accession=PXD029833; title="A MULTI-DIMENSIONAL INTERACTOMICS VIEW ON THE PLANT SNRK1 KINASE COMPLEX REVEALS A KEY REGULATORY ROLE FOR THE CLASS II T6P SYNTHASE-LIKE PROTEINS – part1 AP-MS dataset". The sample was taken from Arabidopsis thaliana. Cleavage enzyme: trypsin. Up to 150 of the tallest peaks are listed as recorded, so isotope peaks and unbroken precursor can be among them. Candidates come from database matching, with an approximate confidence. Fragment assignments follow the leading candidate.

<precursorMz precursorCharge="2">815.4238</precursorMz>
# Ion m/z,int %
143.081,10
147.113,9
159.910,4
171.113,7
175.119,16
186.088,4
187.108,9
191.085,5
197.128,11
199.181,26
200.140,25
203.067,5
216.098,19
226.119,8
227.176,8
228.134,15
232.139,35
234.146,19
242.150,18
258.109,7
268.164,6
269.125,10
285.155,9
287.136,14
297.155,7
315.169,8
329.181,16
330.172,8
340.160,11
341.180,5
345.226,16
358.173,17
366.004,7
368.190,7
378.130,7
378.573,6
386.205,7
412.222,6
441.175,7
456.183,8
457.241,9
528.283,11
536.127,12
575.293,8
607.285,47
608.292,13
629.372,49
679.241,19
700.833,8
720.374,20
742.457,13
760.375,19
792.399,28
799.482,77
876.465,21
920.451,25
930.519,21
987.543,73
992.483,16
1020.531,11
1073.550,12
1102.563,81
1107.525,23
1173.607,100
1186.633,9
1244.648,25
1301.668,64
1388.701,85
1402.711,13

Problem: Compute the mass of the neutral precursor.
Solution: 1628.833 Da, i.e. (m/z − 1.00728) × 2.

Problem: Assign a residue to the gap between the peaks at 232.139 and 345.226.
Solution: The separation is 113.087, consistent with leucine or isoleucine (L/I) at residue mass 113.084.

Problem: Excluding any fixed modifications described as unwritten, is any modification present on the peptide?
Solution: No, none to report.

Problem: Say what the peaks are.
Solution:
m/z 175.12: y1
m/z 232.14: y2
m/z 345.23: y3
m/z 629.37: y6
m/z 742.46: y7
m/z 799.48: y8
m/z 930.52: y9
m/z 987.54: y10
m/z 1102.56: y11
m/z 1173.61: y12
m/z 1244.65: y13
m/z 1301.67: y14
m/z 1388.70: y15
m/z 143.08: b2
m/z 242.15: b3
m/z 329.18: b4
m/z 386.21: b5
m/z 457.24: b6
m/z 528.28: b7
m/z 368.19: b5-H2O
m/z 171.11: int AV
m/z 187.11: int VS
m/z 199.18: int IL-CO
m/z 200.14: int NI-CO
m/z 216.10: int SGA
m/z 227.18: int IL
m/z 228.13: int NI
m/z 258.11: int AAD
m/z 285.16: int LGN
m/z 287.14: int SGAA
m/z 315.17: int AVSG

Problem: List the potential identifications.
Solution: AAVSGAADGMGLGNILGR
Estimated probability: 99%